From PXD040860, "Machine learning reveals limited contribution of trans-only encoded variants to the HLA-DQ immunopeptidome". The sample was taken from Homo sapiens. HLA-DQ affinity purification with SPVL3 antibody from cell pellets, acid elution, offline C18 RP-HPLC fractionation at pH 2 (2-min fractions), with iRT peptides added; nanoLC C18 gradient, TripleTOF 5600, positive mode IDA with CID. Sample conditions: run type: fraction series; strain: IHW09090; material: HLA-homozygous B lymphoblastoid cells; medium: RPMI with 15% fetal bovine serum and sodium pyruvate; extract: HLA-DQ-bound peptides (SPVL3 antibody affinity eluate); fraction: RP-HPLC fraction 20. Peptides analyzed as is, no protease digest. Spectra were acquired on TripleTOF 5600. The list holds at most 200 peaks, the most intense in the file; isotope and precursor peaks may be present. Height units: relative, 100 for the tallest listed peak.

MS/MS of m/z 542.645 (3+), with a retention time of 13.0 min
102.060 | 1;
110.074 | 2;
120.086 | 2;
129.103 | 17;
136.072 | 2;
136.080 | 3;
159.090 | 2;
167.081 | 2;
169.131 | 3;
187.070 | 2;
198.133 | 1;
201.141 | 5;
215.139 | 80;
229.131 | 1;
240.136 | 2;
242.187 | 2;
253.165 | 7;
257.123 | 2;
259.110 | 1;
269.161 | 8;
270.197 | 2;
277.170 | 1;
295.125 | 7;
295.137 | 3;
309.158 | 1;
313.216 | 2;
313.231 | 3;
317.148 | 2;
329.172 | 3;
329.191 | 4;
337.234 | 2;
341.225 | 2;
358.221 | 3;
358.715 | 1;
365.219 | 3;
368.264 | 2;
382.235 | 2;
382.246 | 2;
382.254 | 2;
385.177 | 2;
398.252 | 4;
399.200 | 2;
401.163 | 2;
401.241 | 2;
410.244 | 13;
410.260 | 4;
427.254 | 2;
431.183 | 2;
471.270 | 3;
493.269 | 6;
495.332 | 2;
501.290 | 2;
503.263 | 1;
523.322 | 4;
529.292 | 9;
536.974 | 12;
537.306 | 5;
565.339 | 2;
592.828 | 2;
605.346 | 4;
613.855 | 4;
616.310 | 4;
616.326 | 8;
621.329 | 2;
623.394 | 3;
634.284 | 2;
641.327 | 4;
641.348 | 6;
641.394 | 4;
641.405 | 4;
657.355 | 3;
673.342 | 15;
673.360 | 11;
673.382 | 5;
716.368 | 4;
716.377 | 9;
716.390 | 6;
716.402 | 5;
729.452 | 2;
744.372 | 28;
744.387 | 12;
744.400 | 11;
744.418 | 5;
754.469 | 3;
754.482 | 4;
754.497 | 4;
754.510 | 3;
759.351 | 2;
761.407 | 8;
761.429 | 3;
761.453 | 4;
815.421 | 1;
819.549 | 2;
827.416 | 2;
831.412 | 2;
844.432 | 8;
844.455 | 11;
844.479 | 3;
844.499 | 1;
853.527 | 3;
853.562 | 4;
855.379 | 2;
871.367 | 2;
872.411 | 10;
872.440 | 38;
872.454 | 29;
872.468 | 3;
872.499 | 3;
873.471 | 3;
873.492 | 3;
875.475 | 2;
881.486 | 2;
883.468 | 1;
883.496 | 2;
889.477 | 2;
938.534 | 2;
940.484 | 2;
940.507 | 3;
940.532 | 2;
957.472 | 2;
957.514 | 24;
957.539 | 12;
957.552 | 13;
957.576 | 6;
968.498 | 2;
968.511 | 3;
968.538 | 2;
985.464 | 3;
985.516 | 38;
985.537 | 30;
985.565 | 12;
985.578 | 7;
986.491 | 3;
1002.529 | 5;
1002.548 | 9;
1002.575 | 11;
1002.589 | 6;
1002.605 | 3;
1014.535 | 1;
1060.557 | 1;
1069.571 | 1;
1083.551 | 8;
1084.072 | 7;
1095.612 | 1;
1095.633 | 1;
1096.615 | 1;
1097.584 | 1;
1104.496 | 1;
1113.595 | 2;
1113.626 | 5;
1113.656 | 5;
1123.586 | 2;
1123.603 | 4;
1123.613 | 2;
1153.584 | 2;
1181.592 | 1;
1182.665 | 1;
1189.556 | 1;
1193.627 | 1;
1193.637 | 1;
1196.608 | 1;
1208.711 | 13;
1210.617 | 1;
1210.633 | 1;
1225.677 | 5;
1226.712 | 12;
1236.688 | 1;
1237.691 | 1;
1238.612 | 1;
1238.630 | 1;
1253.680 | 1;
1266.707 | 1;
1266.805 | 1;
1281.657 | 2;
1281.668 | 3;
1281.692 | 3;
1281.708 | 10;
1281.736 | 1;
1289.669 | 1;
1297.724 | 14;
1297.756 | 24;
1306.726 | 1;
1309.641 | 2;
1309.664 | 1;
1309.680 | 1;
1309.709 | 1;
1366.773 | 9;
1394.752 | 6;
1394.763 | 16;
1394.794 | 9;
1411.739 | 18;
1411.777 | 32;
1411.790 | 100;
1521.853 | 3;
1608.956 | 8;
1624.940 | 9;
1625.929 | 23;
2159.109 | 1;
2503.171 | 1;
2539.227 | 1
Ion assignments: [(215.14, "y2 +PV"), (641.39, "y6"), (754.48, "y7 +I"), (270.20, "b2 +IR"), (398.25, "b3 +Q"), (529.29, "b4 +M"), (616.33, "b5 +S"), (673.34, "b6 +G"), (744.39, "b7 +A"), (872.44, "b8 +Q"), (985.52, "b9 +I"), (493.27, "b9(2+)"), (1113.63, "b10 +K"), (1226.71, "b11 +I"), (613.86, "b11(2+)"), (1297.76, "b12 +A"), (1411.79, "b13 +N"), (253.17, "b2-17"), (968.51, "b9-17"), (1095.61, "b10-18"), (1208.71, "b11-18"), (605.35, "b11-17(2+)"), (1394.75, "b13-17"), (716.39, "a7"), (536.97, "precursor-17(3+)"), (1625.93, "precursor"), (257.12, "internal GAQ"), (537.31, "precursor-17(3+) M+1"), (1096.62, "b10-18 M+1")]
Putative peptide: IRQMSGAQIKIANPV (confidence 99%)
Formula: C70H124N22O20S; Calculated mass: 1624.9083 Da; Bond coverage: 12 of 14; Observed mass: 1624.913 Da; Order not fixed by the main ion series: I1-R2, P14-V15